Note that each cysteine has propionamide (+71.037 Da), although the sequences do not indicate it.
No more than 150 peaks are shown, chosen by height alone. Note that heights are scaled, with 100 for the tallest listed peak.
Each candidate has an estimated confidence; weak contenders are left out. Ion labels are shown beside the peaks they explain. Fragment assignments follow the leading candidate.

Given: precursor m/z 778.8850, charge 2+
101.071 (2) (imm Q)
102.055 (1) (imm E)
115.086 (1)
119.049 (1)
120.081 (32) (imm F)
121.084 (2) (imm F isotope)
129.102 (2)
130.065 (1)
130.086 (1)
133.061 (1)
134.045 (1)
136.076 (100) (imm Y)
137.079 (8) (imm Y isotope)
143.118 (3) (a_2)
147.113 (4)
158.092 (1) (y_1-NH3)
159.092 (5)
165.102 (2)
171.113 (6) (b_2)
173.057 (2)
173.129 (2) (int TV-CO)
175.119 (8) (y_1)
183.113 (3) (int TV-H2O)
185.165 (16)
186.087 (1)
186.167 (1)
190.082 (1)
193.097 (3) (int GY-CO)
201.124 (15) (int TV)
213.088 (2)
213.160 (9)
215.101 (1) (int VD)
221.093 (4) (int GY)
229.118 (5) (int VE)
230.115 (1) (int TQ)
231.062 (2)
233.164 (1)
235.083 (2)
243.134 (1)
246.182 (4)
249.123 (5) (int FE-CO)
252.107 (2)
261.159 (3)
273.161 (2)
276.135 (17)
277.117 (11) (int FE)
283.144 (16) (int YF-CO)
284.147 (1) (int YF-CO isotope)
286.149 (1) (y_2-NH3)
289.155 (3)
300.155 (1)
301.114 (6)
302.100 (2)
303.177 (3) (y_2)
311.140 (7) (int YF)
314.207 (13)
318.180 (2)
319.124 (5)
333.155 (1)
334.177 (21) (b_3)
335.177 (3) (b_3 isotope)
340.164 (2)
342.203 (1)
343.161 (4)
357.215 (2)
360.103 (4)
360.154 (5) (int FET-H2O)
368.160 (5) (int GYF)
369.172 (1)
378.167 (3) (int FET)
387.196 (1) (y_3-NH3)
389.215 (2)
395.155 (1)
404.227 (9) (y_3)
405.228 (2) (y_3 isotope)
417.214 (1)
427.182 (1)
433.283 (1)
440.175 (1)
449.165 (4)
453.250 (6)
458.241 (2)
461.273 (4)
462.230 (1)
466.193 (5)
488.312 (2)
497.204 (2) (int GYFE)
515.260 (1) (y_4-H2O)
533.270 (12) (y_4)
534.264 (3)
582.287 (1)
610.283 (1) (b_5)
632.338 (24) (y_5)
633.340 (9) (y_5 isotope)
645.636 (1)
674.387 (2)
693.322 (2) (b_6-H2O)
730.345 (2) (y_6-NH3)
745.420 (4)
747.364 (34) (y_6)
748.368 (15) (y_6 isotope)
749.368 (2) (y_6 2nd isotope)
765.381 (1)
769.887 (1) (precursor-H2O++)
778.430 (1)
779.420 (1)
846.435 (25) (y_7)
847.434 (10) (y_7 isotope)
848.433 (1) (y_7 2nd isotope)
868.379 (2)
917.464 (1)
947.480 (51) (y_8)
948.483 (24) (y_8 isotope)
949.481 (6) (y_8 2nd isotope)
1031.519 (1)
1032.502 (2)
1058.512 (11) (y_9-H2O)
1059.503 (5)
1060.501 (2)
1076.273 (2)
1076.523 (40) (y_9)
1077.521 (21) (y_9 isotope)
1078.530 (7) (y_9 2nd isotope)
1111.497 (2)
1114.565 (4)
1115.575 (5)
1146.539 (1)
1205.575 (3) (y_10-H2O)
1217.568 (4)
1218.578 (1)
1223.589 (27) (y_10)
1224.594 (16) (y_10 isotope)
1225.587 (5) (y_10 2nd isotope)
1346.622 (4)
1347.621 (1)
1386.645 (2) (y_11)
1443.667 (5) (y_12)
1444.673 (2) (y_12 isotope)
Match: LGYFETVDVETQR
P(correct): 99%
Next best: -
Theoretical neutral mass: 1555.7518 Da | Error: +2.3 ppm | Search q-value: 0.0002 | Precursor neutral mass: 1555.755 Da

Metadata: Protease: trypsin. For these measurements the instrument was Q Exactive.